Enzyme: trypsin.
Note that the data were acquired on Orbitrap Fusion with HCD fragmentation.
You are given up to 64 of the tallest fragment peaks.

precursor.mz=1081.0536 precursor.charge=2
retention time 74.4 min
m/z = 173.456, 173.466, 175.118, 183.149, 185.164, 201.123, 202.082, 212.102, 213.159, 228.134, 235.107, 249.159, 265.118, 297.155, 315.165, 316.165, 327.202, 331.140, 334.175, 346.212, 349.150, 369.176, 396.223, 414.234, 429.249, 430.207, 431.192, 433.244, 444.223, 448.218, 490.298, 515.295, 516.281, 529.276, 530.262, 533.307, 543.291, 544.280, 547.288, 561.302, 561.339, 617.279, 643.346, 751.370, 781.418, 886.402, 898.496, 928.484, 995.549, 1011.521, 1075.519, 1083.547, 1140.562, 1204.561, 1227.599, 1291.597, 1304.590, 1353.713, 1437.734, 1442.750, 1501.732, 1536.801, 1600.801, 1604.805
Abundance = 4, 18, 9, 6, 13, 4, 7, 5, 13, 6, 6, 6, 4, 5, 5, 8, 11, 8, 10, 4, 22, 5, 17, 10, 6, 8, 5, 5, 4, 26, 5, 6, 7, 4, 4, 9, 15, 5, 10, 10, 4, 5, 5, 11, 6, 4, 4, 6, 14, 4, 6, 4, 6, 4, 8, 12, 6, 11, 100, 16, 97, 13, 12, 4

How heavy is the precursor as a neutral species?
2160.093 Da = 2 × (m/z − 1.00728).

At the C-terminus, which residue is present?
Arginine, R.

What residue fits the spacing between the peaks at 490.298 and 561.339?
The gap amounts to 71.041; the matching residue is alanine (A) at residue mass 71.037.

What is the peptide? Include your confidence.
{"VINSFVPLSEM(+15.99)FGYATTLR": "99%"}

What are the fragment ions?
  175.118 y1
  490.298 y4
  561.339 y5
  781.418 y7
  928.484 y8
  1075.519 y9
  1204.561 y10
  1291.597 y11
  1501.732 y13
  751.370 y13++
  213.159 b2
  327.202 b3
  414.234 b4
  561.302 b5
  1011.521 y9-CH4SO
  1140.562 y10-CH4SO
  1227.599 y11-CH4SO
  1437.734 y13-CH4SO
  1536.801 y14-CH4SO
  396.223 b4-H2O
  543.291 b5-H2O
  544.280 b5-NH3
  643.346 b6-NH3
  185.164 a2
  533.307 a5
  201.123 int(LS)
  202.082 int(NS)
  228.134 int(IN)
  235.107 int(SF)
  297.155 int(INS-H2O)
  315.165 int(INS)
  316.165 int(SFV-H2O)
  331.140 int(NSF-H2O)
  334.175 int(SFV)
  349.150 int(NSF)
  448.218 int(NSFV)

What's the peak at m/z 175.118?
The peak at m/z 175.118 is assigned to y1, which represents the last residue (R), charge 1+.

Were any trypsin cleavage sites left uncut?
No, none.

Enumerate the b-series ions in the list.
b2, b3, b4 and b5.